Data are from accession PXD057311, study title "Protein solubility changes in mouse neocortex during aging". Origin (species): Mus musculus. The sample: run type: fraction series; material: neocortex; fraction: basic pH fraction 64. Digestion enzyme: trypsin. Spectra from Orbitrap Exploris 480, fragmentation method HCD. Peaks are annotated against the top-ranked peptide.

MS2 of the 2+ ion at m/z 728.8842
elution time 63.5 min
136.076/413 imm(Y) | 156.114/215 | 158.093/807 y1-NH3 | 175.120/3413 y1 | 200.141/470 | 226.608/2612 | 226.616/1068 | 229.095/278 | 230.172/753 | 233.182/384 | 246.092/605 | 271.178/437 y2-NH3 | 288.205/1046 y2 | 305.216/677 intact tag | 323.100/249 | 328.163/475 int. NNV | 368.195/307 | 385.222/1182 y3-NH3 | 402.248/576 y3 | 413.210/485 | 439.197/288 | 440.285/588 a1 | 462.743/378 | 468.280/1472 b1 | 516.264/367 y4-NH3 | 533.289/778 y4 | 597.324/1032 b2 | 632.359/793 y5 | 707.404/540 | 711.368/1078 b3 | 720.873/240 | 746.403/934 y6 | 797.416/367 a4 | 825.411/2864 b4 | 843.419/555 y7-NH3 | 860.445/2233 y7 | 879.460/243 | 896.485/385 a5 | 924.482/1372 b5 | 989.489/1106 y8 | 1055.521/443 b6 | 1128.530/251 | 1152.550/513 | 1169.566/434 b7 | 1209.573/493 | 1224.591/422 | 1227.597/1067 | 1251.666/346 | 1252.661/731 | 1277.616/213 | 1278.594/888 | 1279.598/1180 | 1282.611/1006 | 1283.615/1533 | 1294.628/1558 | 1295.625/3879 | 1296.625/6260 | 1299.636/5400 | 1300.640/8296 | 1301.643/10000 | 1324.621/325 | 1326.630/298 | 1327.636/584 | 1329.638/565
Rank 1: [+304.2071]-YENNVMNIR
Estimated confidence: 0.99
Lower-ranked matches: none found
Molecular formula: C56[13C]7H102N16[15N]2O19S | Precursor error: +5.0 ppm | Explained intensity: 32% | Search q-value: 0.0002 | Precursor neutral mass: 1455.754 Da